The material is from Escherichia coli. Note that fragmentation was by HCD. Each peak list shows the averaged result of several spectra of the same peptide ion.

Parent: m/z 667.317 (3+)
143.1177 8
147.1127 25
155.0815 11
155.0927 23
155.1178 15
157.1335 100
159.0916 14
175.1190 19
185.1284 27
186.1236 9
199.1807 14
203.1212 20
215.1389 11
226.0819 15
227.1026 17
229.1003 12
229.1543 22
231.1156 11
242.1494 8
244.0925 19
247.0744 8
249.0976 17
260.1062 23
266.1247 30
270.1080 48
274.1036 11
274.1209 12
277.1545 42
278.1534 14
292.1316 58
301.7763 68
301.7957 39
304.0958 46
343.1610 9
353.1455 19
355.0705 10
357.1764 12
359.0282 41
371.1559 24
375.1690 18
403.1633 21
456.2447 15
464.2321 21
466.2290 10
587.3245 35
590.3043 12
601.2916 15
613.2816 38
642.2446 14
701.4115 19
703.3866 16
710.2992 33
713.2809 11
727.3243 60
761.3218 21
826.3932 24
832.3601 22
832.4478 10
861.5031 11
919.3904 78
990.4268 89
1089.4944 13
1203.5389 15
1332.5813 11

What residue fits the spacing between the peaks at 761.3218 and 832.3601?
The spacing comes out at 71.0383. That corresponds to alanine (A), residue mass 71.0371.

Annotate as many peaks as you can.
m/z 147.11: y1
m/z 278.15: y2
m/z 464.23: y3
m/z 601.29: y4
m/z 761.32: y5
m/z 832.36: y6
m/z 919.39: y7
m/z 990.43: y8
m/z 1089.49: y9
m/z 1203.54: y10
m/z 1332.58: y11
m/z 185.13: b2
m/z 157.13: a2
m/z 270.11: internal-PGD
m/z 274.10: internal-GDT
m/z 343.16: internal-ENV
m/z 357.18: internal-LEN
m/z 371.16: internal-PGDT
m/z 456.24: internal-LENV
m/z 613.28: internal-PGDTLE
m/z 159.09: imm. W

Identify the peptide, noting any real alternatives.
ALPGDTLENVASAC[+57.0215]HWMK
P(correct): 0.99

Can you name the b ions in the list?
b2.

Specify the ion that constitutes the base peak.
m/z 157.1335 is due to a2, that is, the first 2 residues (AL), charge 1+, minus CO.

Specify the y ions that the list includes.
y1, y2, y3, y4, y5, y6, y7, y8, y9, y10 and y11.

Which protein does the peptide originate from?
Hydroxyethylthiazole kinase (thiM, P76423), residues 212 to 229.